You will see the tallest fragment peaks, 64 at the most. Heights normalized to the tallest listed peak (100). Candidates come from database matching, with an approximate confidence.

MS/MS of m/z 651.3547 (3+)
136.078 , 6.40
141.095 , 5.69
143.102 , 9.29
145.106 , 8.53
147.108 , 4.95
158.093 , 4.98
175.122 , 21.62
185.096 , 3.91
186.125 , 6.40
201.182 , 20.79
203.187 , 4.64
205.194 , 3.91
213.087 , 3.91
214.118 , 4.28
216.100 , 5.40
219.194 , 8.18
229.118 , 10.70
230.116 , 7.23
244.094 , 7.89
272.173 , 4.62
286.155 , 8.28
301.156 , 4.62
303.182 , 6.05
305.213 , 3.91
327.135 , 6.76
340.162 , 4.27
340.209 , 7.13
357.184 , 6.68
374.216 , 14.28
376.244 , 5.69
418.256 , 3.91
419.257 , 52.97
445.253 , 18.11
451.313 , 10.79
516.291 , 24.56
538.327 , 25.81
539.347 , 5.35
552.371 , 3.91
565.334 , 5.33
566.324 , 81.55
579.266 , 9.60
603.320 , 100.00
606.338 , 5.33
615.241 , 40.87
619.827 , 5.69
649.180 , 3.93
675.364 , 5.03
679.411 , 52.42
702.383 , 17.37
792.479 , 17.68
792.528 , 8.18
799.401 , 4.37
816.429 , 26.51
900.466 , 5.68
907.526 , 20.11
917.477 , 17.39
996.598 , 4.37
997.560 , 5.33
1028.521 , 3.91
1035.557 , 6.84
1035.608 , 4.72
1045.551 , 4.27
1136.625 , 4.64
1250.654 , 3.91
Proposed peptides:
1. (itraq8)-NFILDQTNVSAAAQR 0.99
Modified residues: an iTRAQ 8-plex tag on the N-terminus; Molecular formula: C77[13C]7H138N25[15N]O27; Precursor mass error: -0.4 ppm; Explained intensity: 71%; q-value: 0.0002; Observed mass: 1951.042 Da; Order not fixed by the main ion series: none
Fragment annotation:
y(1) +R: 175.122
y(2) +Q: 303.182
y(3) +A: 374.216
y(4) +A: 445.253
y(5) +A: 516.291
y(6) +S: 603.320
y(7) +V: 702.383
y(8) +N: 816.429
y(9) +T: 917.477
y(10) +Q: 1045.551
b(1) +(itraq8)-N: 419.257
b(2) +F: 566.324
b(3) +I: 679.411
b(4) +L: 792.479
b(5) +D: 907.526
b(7) +QT: 1136.625
b(8) +N: 1250.654
y(1)-17: 158.093
y(2)-17: 286.155
y(3)-17: 357.184
y(8)-17: 799.401
y(9)-17: 900.466
y(10)-17: 1028.521
a(2): 538.327
int. NV-28: 186.125
int. NV: 214.118
int. TN: 216.100
int. LD: 229.118
int. QT: 230.116
int. DQ: 244.094
intact tag: 305.213

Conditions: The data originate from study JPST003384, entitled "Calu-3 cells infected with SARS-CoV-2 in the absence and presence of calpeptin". Species of origin: Homo sapiens. Conditions of this sample: strain: Calu-3; material: cells. Digestion enzyme: trypsin. Acquired on TripleTOF 5600.